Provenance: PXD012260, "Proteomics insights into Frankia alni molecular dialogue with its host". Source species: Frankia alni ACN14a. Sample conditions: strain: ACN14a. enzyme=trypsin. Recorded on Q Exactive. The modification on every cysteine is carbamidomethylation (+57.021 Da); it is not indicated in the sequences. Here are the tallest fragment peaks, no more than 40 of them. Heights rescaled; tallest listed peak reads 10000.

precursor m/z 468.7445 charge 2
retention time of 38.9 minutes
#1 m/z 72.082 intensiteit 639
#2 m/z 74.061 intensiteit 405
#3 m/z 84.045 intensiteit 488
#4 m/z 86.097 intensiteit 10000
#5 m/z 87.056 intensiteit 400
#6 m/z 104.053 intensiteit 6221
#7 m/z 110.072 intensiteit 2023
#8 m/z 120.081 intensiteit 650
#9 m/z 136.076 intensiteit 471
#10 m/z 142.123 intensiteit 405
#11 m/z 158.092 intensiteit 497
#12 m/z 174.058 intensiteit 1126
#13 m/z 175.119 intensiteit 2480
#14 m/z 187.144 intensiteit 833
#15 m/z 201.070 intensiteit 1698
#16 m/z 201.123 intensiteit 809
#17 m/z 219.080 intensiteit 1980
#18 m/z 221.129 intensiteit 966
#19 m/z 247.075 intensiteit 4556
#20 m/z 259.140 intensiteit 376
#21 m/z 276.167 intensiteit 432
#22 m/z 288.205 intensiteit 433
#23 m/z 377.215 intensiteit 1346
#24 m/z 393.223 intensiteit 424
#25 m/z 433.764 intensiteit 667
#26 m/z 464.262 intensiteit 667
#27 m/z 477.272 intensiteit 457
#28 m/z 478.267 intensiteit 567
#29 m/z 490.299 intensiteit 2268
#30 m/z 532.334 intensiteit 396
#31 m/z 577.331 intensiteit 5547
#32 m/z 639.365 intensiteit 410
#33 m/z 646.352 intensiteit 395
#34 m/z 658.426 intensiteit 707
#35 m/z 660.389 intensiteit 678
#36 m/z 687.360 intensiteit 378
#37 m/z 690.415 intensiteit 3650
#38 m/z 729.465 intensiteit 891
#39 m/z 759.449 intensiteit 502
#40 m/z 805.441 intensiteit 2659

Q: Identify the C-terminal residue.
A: Residue: arginine (R).

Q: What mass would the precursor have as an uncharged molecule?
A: It comes to 935.474 Da, via (m/z − 1.00728) × 2.

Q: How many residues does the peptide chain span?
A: Its length is 8 residues.

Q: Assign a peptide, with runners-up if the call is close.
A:
#1 MDLSLTTR (confidence 0.99)

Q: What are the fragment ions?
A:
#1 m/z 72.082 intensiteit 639 none
#2 m/z 74.061 intensiteit 405 imm T
#3 m/z 84.045 intensiteit 488 none
#4 m/z 86.097 intensiteit 10000 imm L/I
#5 m/z 87.056 intensiteit 400 none
#6 m/z 104.053 intensiteit 6221 imm M
#7 m/z 110.072 intensiteit 2023 none
#8 m/z 120.081 intensiteit 650 none
#9 m/z 136.076 intensiteit 471 none
#10 m/z 142.123 intensiteit 405 none
#11 m/z 158.092 intensiteit 497 y1-NH3
#12 m/z 174.058 intensiteit 1126 none
#13 m/z 175.119 intensiteit 2480 y1
#14 m/z 187.144 intensiteit 833 none
#15 m/z 201.070 intensiteit 1698 none
#16 m/z 201.123 intensiteit 809 int(LS)
#17 m/z 219.080 intensiteit 1980 a2
#18 m/z 221.129 intensiteit 966 none
#19 m/z 247.075 intensiteit 4556 b2
#20 m/z 259.140 intensiteit 376 y2-NH3
#21 m/z 276.167 intensiteit 432 y2
#22 m/z 288.205 intensiteit 433 none
#23 m/z 377.215 intensiteit 1346 y3
#24 m/z 393.223 intensiteit 424 none
#25 m/z 433.764 intensiteit 667 none
#26 m/z 464.262 intensiteit 667 none
#27 m/z 477.272 intensiteit 457 none
#28 m/z 478.267 intensiteit 567 none
#29 m/z 490.299 intensiteit 2268 y4
#30 m/z 532.334 intensiteit 396 none
#31 m/z 577.331 intensiteit 5547 y5
#32 m/z 639.365 intensiteit 410 none
#33 m/z 646.352 intensiteit 395 none
#34 m/z 658.426 intensiteit 707 none
#35 m/z 660.389 intensiteit 678 none
#36 m/z 687.360 intensiteit 378 none
#37 m/z 690.415 intensiteit 3650 y6
#38 m/z 729.465 intensiteit 891 none
#39 m/z 759.449 intensiteit 502 none
#40 m/z 805.441 intensiteit 2659 y7

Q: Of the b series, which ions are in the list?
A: b2.